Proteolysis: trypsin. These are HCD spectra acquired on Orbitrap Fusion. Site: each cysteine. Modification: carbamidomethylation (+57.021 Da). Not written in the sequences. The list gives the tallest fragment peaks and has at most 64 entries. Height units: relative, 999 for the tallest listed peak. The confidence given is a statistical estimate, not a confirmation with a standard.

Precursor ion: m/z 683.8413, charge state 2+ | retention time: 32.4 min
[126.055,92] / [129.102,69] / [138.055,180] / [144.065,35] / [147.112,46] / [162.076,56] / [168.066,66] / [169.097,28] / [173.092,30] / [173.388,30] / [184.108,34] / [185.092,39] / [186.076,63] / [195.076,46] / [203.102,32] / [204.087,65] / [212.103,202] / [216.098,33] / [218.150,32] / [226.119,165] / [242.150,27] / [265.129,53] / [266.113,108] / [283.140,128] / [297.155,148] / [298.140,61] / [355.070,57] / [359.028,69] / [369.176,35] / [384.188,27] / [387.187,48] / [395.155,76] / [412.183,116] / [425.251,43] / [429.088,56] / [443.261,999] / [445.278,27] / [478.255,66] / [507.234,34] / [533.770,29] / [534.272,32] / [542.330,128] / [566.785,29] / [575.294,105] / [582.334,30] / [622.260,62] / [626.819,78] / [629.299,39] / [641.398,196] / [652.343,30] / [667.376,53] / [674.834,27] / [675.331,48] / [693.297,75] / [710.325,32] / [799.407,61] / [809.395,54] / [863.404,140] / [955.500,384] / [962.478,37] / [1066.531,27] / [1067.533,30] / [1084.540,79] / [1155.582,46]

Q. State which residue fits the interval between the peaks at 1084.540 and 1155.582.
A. For a gap of 71.042, the match is alanine (A), with residue mass 71.037.

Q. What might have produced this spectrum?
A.
- NPAEPEFHQAVK, firm, 99%

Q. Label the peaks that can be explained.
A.
| m/z | ion |
|---|---|
| 129.102 | y1-H2O |
| 147.112 | y1 |
| 184.108 | a2 |
| 195.076 | b2-NH3 |
| 212.103 | b2 |
| 265.129 | b3-H2O |
| 266.113 | b3-NH3 |
| 283.140 | b3 |
| 298.140 | PAE internal |
| 384.188 | a4 |
| 395.155 | b4-NH3 |
| 412.183 | b4 |
| 445.278 | y4 |
| 478.255 | y8²⁺ |
| 533.770 | y9-H2O²⁺ |
| 534.272 | y9-H2O²⁺ iso1 |
| 582.334 | y5 |
| 626.819 | y11²⁺ |
| 674.834 | parent-H2O²⁺ |
| 675.331 | parent-NH3²⁺ |
| 710.325 | PEFHQA internal |
| 955.500 | y8 |
| 1066.531 | y9-H2O |
| 1067.533 | y9-H2O iso1 |
| 1084.540 | y9 |
| 1155.582 | y10 |